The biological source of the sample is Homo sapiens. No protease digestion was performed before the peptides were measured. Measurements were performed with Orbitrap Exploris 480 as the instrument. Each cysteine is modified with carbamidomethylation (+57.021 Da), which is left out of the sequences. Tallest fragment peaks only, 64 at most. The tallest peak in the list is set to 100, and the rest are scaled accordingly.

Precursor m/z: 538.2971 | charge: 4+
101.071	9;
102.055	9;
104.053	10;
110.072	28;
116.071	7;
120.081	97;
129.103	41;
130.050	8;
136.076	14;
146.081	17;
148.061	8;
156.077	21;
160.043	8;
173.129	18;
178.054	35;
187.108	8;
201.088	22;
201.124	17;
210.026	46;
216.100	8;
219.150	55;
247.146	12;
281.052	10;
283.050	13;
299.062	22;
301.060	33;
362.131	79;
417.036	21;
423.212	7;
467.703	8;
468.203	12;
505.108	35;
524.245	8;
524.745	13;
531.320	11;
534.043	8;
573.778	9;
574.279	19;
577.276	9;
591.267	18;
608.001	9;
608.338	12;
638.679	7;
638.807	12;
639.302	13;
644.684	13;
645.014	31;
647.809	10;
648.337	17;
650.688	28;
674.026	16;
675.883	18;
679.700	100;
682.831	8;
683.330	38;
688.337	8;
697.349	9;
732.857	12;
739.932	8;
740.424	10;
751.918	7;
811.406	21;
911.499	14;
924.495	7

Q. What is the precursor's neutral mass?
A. The value is 2149.159 Da, the product of (m/z − 1.00728) and 4.

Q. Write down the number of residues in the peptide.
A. The peptide is 19 residues long.

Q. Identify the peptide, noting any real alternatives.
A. {"LSQDDIKGIQKLYGKRSNS": 0.99}

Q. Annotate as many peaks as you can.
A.
101.071  immonium Q
136.076  immonium Y
173.129  a2
201.124  b2
531.320  y14³⁺
534.043  prec-NH3⁴⁺
608.001  y16³⁺
608.338  y16³⁺ 13C
648.337  y6
650.688  y17³⁺
675.883  y12²⁺
679.700  y18³⁺
739.932  y13²⁺
751.918  b13²⁺
811.406  y7
911.499  y16²⁺
924.495  y8

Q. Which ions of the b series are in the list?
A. b2 and b13.